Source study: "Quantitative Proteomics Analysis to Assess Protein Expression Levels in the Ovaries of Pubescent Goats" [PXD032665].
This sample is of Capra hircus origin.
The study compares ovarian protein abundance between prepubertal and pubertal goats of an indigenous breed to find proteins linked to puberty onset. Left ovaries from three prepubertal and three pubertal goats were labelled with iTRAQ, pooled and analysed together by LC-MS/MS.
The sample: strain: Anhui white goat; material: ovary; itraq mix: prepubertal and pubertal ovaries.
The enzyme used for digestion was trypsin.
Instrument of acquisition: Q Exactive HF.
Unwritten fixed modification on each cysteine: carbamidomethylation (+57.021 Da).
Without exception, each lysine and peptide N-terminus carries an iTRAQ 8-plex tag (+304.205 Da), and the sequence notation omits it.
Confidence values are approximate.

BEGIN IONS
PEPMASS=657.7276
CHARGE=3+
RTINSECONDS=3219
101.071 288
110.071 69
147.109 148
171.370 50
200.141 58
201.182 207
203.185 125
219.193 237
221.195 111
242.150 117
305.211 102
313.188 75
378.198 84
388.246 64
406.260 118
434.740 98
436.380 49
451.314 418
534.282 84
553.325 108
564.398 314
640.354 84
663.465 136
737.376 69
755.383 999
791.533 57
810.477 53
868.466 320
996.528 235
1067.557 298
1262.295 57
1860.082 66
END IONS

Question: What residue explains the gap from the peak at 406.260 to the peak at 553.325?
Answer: Gap of 147.065 observed, consistent with residue mass 147.068 for phenylalanine (F).

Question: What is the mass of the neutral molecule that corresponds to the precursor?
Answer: Subtract 1.00728 from the m/z and multiply the result by 3: 1970.161 Da.

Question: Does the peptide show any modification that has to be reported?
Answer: The answer is no.

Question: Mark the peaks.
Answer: 451.31: y1 +K, 564.40: y2 +L, 663.47: y3 +V, 791.53: y4 +Q, 406.26: b1 +T, 553.33: b2 +F, 640.35: b3 +S, 755.38: b4 +D, 868.47: b5 +L, 996.53: b6 +Q, 1067.56: b7 +A, 737.38: b4-H2O, 242.15: int LQ, 101.07: Q immonium, 305.21: whole tag

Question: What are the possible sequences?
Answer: TFSDLQALQVLK, confident, 99%